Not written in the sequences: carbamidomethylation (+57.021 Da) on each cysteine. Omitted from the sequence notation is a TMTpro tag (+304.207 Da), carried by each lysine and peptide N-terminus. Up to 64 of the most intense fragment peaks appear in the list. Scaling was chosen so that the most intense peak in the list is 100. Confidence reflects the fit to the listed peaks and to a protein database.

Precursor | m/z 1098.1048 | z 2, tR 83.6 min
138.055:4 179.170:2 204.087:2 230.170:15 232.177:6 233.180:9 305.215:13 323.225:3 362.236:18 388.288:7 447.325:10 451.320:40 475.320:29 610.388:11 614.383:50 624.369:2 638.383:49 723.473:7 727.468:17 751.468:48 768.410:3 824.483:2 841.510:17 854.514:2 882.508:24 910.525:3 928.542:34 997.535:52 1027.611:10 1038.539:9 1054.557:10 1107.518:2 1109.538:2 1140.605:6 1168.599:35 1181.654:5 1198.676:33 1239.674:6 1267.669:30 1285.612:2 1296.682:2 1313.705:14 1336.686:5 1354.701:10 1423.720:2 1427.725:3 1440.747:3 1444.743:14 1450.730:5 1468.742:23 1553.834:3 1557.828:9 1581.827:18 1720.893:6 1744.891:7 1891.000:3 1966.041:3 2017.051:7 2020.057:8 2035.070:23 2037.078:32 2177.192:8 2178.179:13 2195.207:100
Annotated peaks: 451.32 [y1 +K] | 614.38 [y2 +Y] | 727.47 [y3 +I] | 841.51 [y4 +N] | 928.54 [y5 +S] | 1027.61 [y6 +V] | 1198.68 [y8 +GN] | 1313.71 [y9 +D] | 1444.74 [y10 +M] | 1557.83 [y11 +L] | 1720.89 [y12 +Y] | 362.24 [b1 +G] | 475.32 [b2 +L] | 638.38 [b3 +Y] | 751.47 [b4 +L] | 882.51 [b5 +M] | 997.54 [b6 +D] | 1054.56 [b7 +G] | 1168.60 [b8 +N] | 1267.67 [b9 +V] | 1354.70 [b10 +S] | 1468.74 [b11 +N] | 1581.83 [b12 +I] | 1744.89 [b13 +Y] | 824.48 [y4-17] | 910.53 [y5-18] | 1181.65 [y8-17] | 1296.68 [y9-17] | 1427.73 [y10-17] | 1336.69 [b10-18] | 1450.73 [b11-18] | 447.33 [a2] | 610.39 [a3] | 723.47 [a4] | 854.51 [a5] | 1140.61 [a8] | 1239.67 [a9] | 1440.75 [a11] | 1553.83 [a12] | 2195.21 [precursor] | 305.22 [intact tag]
Rank 1: GLYLMDGNVSNIYK, very strong, 99%
PTMs: only the fixed ones | Molecular formula: C87[13C]14H161N19[15N]4O28S | Calculated mass: 2194.1953 Da | Matched intensity: 83% | Bond coverage: 13 of 13 | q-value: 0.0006 | Species: Rattus norvegicus | Precursor neutral mass: 2194.195 Da | Specificity: one end was not made by the enzyme

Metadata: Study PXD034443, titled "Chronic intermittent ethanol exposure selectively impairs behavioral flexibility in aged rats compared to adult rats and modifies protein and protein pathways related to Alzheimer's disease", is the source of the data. Sample source (organism): Rattus norvegicus. The sample: material: hippocampus; time: aged (70 weeks old at start); tmt mix: ethanol gavage and water gavage rats; fraction: 13. Proteolysis was carried out with trypsin. Data were collected on Q Exactive HF.